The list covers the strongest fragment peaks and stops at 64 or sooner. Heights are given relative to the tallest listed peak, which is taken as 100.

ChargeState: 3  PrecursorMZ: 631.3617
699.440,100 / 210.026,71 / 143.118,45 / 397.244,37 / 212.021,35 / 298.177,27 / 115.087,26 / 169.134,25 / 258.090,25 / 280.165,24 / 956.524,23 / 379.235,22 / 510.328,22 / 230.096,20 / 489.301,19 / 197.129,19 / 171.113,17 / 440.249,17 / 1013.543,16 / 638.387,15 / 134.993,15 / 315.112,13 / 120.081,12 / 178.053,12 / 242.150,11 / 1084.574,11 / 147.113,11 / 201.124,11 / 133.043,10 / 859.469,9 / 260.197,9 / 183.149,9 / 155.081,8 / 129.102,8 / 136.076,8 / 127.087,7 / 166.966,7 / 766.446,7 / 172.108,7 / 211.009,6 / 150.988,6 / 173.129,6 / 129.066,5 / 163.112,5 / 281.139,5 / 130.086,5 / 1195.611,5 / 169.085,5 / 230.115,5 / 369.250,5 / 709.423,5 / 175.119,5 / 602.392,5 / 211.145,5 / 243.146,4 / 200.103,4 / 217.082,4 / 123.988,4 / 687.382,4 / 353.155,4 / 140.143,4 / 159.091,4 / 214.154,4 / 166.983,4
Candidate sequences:
  AVPVTVIQAGPC(+57.02)PITQIK [99%]
Precursor mass error: +1.7 ppm
Share of listed intensity explained: 49%
Bond coverage: 10 of 17
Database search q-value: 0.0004
From protein: Large ribosomal subunit protein uL3 (rplC, Q31L07)
Protein positions: 22-39
Species: Synechococcus elongatus
Observed mass: 1891.063 Da
Order not fixed by the main ion series: A1-V2, P3-Q8, T15-Q16
What each peak is:
y1-H2O 129.102
y1-NH3 130.086
immonium C(cam) 133.043
a2 143.118
y1 147.113
b2 171.113
y2 260.197
int PVT-H2O 280.165
int PVT 298.177
int GPC(+57.02) 315.112
int VPVT 397.244
int PITQ 440.249
y4 489.301
int PVTVI 510.328
y5 602.392
int PVTVIQ 638.387
y6 699.440
y7 859.469
y8 956.524
y9 1013.543
y10 1084.574
y11-NH3 1195.611

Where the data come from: The sample derives from Synechococcus elongatus PCC 7942 = FACHB-805. APEX2 proximity labeling with biotin phenol and H2O2, streptavidin enrichment, SDS-PAGE, in-gel trypsin digestion; nanoLC C18 with Easy-nLC 1000, Q Exactive, top-15 DDA with HCD. Conditions of this sample: strain: PCC 7942; material: cells; genotype: sucrose export strain (CscB-SPS); extract: streptavidin-enriched biotinylated proteins; comparison: CikB-APEX2 bait versus parent strain without fusion. The protein sample was treated with trypsin for digestion. Instrument of acquisition: Q Exactive. Note that fragments of known charge are reported as if singly charged.